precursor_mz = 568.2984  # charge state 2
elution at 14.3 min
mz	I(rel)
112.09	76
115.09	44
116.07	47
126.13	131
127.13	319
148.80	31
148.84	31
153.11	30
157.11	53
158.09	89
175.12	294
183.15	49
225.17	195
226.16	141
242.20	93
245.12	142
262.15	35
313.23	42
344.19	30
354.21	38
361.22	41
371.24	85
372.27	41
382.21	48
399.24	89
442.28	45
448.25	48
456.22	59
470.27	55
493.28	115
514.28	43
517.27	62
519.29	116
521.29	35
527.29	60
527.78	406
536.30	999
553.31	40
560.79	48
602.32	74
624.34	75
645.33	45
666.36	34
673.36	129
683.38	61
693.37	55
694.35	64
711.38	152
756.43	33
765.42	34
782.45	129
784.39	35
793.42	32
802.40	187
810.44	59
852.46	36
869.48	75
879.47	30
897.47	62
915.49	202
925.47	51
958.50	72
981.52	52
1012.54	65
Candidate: RIEAM[+15.9949]ASVSR [99%]
Mods: oxidation on M5; Calculated monoisotopic mass: 1134.5815 Da; Matched intensity: 54%; Cleavages seen: 7 of 9; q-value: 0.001; Organism: Actinosynnema pretiosum; Observed mass: 1134.582 Da; Order not shown by the fragments: R1-E3
Matched peaks: y1 at 175.12, y2 at 262.15, y3 at 361.22, y4 at 448.25, y5 at 519.29, b3 at 399.24, b4 at 470.27, y1-H2O at 157.11, y1-NH3 at 158.09, y2-NH3 at 245.12, y3-NH3 at 344.19, y6-CH4SO at 602.32, y7-CH4SO at 673.36, y8-CH4SO at 802.40, y9-CH4SO at 915.49, b3-NH3 at 382.21, b5-CH4SO at 553.31, b6-CH4SO at 624.34, b7-CH4SO at 711.38, b8-CH4SO at 810.44, b9-CH4SO at 897.47, a2 at 242.20, a3 at 371.24, a4 at 442.28, parent-CH4SO²⁺ at 536.30, immonium R-NH3 at 112.09

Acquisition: This one is from Actinosynnema pretiosum. Sample conditions: strain: ATCC 31280; material: mycelium cell lysate; genotype: wild type; extract: photoaffinity probe pull-down, streptavidin enrichment; tmt mix: dead-YNE control probe (126) and QG-YNE AP-3 probe (127). Protein digestion was performed with trypsin. Instrument used: Orbitrap Fusion Lumos. Fragmentation used: HCD.